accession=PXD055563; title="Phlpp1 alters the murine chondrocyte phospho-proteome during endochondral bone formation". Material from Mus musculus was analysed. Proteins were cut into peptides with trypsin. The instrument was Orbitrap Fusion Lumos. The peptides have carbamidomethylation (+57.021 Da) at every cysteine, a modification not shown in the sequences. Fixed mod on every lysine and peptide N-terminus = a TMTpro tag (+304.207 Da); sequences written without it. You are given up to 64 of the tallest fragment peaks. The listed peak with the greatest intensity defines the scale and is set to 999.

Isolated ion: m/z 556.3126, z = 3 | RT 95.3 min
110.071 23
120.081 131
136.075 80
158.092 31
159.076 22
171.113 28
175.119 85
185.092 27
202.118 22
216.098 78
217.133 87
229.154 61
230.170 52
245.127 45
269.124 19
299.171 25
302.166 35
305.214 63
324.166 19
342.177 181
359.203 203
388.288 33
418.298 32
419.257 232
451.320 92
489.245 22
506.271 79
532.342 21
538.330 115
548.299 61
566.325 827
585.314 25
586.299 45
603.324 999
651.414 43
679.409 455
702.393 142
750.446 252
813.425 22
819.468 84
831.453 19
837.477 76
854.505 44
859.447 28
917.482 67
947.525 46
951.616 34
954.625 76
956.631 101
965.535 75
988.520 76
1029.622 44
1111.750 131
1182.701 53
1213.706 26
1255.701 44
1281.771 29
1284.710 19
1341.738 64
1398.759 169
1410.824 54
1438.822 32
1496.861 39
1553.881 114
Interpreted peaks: 120.081 -> imm. F, 158.092 -> y1-17, 159.076 -> internal AS, 175.119 -> y1, 185.092 -> internal PS, 216.098 -> internal SQ, 245.127 -> y2-17, 302.166 -> y5^2+, 305.214 -> tag ion, 342.177 -> y3-17, 359.203 -> y3, 419.257 -> b1, 489.245 -> y4-17, 506.271 -> y4, 538.330 -> a2, 566.325 -> b2, 585.314 -> y5-18, 586.299 -> y5-17, 603.324 -> y5, 651.414 -> a3, 679.409 -> b3, 702.393 -> y6, 750.446 -> b4, 813.425 -> y7-17, 819.468 -> b5-18, 837.477 -> b5, 917.482 -> y8, 947.525 -> b6-18, 965.535 -> b6, 988.520 -> y9
Matches:
1. NFLASQVPFPSR (confidence 99%)
Chemical formula: C71[13C]7H120N18[15N]2O20 | Explained intensity: 72% | Protein match: 3-hydroxyacyl-CoA dehydrogenase type-2 (Hsd17b10, O08756) | Protein positions: 215-226 | Residues the ladder does not order: P10-S11